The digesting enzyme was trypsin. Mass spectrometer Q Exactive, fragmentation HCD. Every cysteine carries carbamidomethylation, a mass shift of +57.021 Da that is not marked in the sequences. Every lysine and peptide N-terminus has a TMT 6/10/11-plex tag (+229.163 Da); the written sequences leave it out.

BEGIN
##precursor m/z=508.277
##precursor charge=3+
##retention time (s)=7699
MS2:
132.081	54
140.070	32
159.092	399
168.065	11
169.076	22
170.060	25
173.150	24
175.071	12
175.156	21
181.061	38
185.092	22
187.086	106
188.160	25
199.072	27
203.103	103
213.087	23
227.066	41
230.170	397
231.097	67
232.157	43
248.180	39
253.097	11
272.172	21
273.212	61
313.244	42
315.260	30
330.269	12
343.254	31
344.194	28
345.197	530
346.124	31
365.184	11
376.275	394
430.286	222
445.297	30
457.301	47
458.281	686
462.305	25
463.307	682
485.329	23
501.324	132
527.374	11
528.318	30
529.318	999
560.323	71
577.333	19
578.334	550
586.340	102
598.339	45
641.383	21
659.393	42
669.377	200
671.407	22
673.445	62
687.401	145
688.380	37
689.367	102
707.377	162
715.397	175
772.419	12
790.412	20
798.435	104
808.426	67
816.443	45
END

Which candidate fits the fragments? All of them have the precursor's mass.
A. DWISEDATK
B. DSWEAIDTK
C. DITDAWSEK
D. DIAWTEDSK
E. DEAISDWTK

D
Ion types: b and y; matched: 2 for A, 2 for B, 3 for C, 11 for D and 2 for E.

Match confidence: very high
Annotated peaks:
mz,ion
159.092,immonium W
203.103,TE-CO internal
213.087,TE-H2O internal
230.170,tag ion
231.097,TE internal
232.157,y2++
345.197,b1
346.124,TED internal
376.275,y1
430.286,a2
445.297,y2-H2O
458.281,b2
463.307,y2
501.324,a3
529.318,b3
560.323,y3-H2O
578.334,y3
687.401,a4
689.367,y4-H2O
707.377,y4
715.397,b4
790.412,y5-H2O
798.435,b5-H2O
808.426,y5
816.443,b5